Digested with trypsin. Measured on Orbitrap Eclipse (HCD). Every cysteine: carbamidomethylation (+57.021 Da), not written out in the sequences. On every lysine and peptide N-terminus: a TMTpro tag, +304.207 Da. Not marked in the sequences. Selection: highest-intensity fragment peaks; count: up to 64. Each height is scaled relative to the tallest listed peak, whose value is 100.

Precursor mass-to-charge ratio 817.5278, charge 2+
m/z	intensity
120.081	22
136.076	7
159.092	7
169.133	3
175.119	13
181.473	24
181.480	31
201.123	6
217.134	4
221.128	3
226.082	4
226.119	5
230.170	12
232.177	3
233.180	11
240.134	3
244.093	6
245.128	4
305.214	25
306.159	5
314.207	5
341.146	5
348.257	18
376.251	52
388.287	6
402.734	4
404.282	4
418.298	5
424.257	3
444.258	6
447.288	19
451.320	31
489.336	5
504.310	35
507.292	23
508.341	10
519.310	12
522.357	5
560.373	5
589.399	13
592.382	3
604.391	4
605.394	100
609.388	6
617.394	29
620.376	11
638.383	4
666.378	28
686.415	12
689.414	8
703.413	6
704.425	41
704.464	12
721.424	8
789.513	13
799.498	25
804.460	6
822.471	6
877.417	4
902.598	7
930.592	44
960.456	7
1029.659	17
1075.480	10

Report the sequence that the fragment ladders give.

At charge 2+, a precursor m/z of 817.5278 gives a neutral mass of 1633.041 Da.

y series read C-terminus first; origin at water plus a proton (19.018):
y1 451.320: +432.302 = K(+304.21)
y2 508.341: +57.021 = G
y3 605.394: +97.053 = P
y4 704.464: +99.070 = V
MH+ exceeds the last y ion by 929.58, corresponding to a gap, not read here

The b ladder begins at 1.007 (a proton) and is read from the N-terminus:
b1 376.251: +375.244 = A with the terminal +304.21
b2 447.288: +71.037 = A
b3 504.310: +57.022 = G
b4 617.394: +113.084 = L/I
b5 704.425: +87.031 = S
b7 930.592: +226.167 = a gap consistent with L/I + L/I
b8 1029.659: +99.067 = V
From the last b ion up to MH+ less water: 586.38 = a gap, not read here

The steps fix AAGLS<226.167>VPGK, where a mass stands for residues that they leave open. Any L could be I.

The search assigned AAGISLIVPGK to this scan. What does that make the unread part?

LI weighs 226.168, for the gap of 226.167.
The peptide's calculated mass is 1633.042 Da.

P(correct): 0.99
Assignments:
605.394  y_3
376.251  b_1
930.592  b_7
704.425  b_5
504.310  b_3
451.320  y_1
617.394  b_4
305.214  cleaved tag
799.498  b_6-18
447.288  b_2
348.257  a_1
1029.659  b_8
589.399  a_4
686.415  b_5-18
704.464  y_4
508.341  y_2
902.598  a_7
201.123  int. IS
314.207  int. ISL